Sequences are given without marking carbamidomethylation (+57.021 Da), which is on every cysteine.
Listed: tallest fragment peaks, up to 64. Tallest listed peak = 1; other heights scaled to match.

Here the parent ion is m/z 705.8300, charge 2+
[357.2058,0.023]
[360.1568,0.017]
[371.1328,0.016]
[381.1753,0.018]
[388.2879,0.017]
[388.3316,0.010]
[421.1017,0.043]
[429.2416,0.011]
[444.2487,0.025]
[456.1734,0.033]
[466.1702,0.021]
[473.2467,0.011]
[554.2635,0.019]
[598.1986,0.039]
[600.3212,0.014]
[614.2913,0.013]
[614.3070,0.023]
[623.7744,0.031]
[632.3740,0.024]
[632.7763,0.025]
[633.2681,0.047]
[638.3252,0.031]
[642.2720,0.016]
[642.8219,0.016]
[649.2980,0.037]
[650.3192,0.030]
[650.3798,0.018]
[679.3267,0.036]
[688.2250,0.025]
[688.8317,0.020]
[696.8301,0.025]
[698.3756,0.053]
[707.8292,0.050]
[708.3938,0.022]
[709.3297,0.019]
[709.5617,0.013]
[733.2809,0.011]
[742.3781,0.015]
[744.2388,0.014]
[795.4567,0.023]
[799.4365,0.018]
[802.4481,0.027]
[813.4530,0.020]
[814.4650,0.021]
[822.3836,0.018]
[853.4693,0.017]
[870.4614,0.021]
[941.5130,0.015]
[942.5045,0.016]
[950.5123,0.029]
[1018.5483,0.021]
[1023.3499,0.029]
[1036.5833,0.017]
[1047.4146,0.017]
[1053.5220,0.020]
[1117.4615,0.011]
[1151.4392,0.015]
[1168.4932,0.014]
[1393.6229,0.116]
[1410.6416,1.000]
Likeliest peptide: DACNHYFDKLK (0.90)
PTMs: only the fixed ones
Formula: C62H91N17O19S
Calculated mass: 1409.6398 Da
Mass error: +4.0 ppm
Intensity explained: 53%
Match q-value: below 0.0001
Assignments: y3 388.2879; b5 598.1986; b10-H2O 2+ 623.7744; y5-H2O 632.3740; b10 2+ 632.7763; y5 650.3798; prec-H2O 2+ 696.8301; b6-NH3 744.2388; y6 813.4530; y7 950.5123; b8 1023.3499; b9 1151.4392; prec 1410.6416

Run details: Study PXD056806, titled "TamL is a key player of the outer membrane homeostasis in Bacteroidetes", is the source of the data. The sample comes from Flavobacterium johnsoniae. Conditions of this sample: medium: CYE medium. The protease used was trypsin. Data were collected on timsTOF Pro.